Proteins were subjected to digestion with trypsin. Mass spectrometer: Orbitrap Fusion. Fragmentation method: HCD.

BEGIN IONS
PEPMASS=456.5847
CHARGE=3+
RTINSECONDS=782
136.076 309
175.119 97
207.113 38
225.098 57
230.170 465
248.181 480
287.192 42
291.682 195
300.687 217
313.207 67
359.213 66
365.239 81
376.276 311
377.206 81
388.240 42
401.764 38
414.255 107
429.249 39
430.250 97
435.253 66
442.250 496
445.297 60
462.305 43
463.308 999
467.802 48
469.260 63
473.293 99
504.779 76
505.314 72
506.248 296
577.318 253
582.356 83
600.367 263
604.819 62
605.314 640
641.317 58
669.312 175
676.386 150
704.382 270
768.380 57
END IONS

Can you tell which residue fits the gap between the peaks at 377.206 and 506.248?
With a residue mass of 129.043, glutamate (E) matches the gap of 129.042.

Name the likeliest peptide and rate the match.
1. [TMT6plex]-M[Oxidation]EYVHSK[TMT6plex] (prob. 99%)

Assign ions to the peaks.
463.31,y2
605.31,b3-CH4SO
442.25,b2-CH4SO
230.17,whole tag
376.28,y1
136.08,imm(Y)
506.25,b2
704.38,b4-CH4SO
600.37,y3
300.69,y3++
291.68,y3-H2O++
669.31,b3
582.36,y3-H2O
377.21,b1
435.25,parent-CH4SO+++
445.30,y2-H2O
641.32,a3
225.10,internal HS
768.38,b4

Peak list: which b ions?
b1, b2, b3 and b4.

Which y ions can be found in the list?
y1, y2 and y3.

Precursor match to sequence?
m/z (calc) = 456.5846; error = +0.1 ppm.

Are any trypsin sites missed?
Zero.